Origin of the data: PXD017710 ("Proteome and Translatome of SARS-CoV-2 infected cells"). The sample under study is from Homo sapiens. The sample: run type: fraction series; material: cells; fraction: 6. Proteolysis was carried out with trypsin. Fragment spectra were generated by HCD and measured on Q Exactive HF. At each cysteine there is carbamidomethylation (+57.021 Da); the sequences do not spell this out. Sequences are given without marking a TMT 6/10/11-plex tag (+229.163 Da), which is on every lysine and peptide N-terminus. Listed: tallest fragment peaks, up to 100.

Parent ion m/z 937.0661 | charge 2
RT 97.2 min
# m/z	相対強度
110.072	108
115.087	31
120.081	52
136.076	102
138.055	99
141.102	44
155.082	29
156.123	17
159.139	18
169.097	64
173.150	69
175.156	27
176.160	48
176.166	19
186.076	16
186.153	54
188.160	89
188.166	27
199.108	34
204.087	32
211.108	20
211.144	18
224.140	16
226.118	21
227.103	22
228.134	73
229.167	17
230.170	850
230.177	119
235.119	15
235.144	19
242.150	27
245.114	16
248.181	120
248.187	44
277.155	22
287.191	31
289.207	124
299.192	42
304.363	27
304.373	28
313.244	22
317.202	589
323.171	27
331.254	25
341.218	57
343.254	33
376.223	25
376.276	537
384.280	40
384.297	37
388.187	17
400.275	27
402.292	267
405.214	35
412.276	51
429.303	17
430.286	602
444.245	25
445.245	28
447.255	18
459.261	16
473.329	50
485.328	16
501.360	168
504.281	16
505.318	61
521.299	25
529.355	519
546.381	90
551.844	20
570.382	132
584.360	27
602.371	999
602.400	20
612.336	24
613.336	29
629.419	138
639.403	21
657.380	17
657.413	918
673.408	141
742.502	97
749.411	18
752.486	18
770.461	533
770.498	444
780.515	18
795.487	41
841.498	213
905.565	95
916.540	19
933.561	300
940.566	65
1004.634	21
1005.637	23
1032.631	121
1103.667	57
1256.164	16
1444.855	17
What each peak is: 136.08 is imm. Y; 141.10 is int(AP-CO); 169.10 is int(AP); 199.11 is int(PE-CO); 227.10 is int(PE); 228.13 is int(VQ); 230.17 is intact tag; 242.15 is int(QL); 277.16 is int(LY); 289.21 is a1; 317.20 is b1; 341.22 is int(IVQ); 376.22 is int(LYV); 376.28 is y1; 402.29 is a2; 405.21 is int(QLY); 412.28 is b2-H2O; 430.29 is b2; 501.36 is a3; 504.28 is int(VQLY); 505.32 is y2; 529.36 is b3; 584.36 is y3-H2O; 602.37 is y3; 629.42 is a4; 639.40 is b4-H2O; 657.41 is b4; 673.41 is y4; 742.50 is a5; 752.49 is b5-H2O; 770.46 is y5; 770.50 is b5; 841.50 is y6; 905.57 is a6; 916.54 is b6-NH3; 933.56 is b6; 940.57 is y7; 1004.63 is a7; 1005.64 is a7 13C; 1032.63 is b7; 1103.67 is b8
Top hit: SIVQLYVAPAPEK
Probability: 0.99
Modifications: only the fixed ones
Monoisotopic mass: 1872.1126 Da
Precursor error: +2.7 ppm
Protein match: Proton-coupled folate transporter (SLC46A1, Q96NT5)
Location: 250-262
Observed mass: 1872.118 Da
Stretches of unproven order: none